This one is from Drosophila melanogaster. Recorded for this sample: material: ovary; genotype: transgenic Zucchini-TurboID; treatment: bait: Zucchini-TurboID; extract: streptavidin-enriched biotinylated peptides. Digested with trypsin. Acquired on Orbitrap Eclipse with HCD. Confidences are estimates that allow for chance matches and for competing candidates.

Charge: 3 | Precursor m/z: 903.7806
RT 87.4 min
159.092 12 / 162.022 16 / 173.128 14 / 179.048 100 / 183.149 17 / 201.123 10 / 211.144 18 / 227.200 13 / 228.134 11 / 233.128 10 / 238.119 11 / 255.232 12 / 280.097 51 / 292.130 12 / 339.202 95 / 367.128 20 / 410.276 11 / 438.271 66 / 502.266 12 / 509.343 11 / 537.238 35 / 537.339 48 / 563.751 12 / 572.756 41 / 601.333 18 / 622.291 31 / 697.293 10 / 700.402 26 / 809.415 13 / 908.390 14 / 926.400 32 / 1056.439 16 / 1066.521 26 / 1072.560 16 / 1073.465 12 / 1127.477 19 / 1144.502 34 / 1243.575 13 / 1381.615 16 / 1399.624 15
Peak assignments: [(179.05, "y1 +C(+57.02)"), (280.10, "y2 +T"), (367.13, "y3 +S"), (1066.52, "y9"), (292.13, "b2 +QY"), (697.29, "b6"), (926.40, "b8 +TQ"), (1073.47, "b9 +F"), (1144.50, "b10 +A"), (1243.58, "b11 +V"), (908.39, "b8-H2O"), (1056.44, "b9-NH3"), (1127.48, "b10-NH3"), (1399.62, "b13-H2O"), (339.20, "internal PLQ"), (438.27, "internal PLQV"), (502.27, "internal YPLQ"), (537.34, "internal PLQVV")]
Call: QYNSGFTQFAVSSLLYPLQVVSTC(+57.02)
Reliability: 0.90
Next best: none close
Modified residues: carbamidomethylation on C24
Theoretical neutral mass: 2708.3156 Da
Mass error: +1.6 ppm
Explained intensity: 61%
Bonds covered: 10 of 23
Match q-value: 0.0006
Organism: Drosophila melanogaster
Order not fixed by the main ion series: Q1-Y2, N3-F6, T7-Q8, S12-L15, Y16-V21